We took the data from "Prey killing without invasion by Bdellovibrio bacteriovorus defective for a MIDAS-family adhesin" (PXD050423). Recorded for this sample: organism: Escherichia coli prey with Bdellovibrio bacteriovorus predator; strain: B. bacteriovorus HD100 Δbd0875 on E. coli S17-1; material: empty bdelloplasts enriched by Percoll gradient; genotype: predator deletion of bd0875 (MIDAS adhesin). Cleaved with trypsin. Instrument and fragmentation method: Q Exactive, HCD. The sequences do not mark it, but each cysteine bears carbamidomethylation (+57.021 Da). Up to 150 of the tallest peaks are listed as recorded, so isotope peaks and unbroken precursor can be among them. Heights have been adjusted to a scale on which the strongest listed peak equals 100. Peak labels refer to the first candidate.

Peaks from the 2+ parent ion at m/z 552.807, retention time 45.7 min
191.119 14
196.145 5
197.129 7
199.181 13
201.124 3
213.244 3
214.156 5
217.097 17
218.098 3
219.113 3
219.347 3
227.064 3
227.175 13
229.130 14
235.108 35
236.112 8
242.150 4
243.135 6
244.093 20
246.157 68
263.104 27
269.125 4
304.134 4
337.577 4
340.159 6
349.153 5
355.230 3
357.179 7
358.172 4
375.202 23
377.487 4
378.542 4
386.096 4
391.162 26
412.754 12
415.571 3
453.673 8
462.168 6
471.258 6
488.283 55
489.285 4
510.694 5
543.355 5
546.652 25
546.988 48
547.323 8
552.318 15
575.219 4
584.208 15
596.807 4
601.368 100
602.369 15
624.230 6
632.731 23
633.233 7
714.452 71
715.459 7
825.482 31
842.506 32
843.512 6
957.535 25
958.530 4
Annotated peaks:
y2 +AR	246.157
y3 +E	375.202
y4 +L	488.283
y5 +L	601.368
y6 +L	714.452
y7 +Q	842.506
y8 +D	957.535
b2 +FD	263.104
b3 +Q	391.162
y2-NH3	229.130
y3-NH3	358.172
y4-NH3	471.258
y7-NH3	825.482
y7-H2O++	412.754
a2	235.108
internal LL-CO	199.181
internal QL-CO	214.156
internal LL	227.175
internal QL	242.150
internal LE	243.135
internal DQ	244.093
internal DQL	357.179
a2 13C	236.112
y4 13C	489.285
y5 13C	602.369
y6 13C	715.459
y7 13C	843.512
Putative peptide: FDQLLLEAR - likely; else FDQLLIEAR - unlikely
These differ only by I and L, which have the same mass.
Neutral mass: 1103.599 Da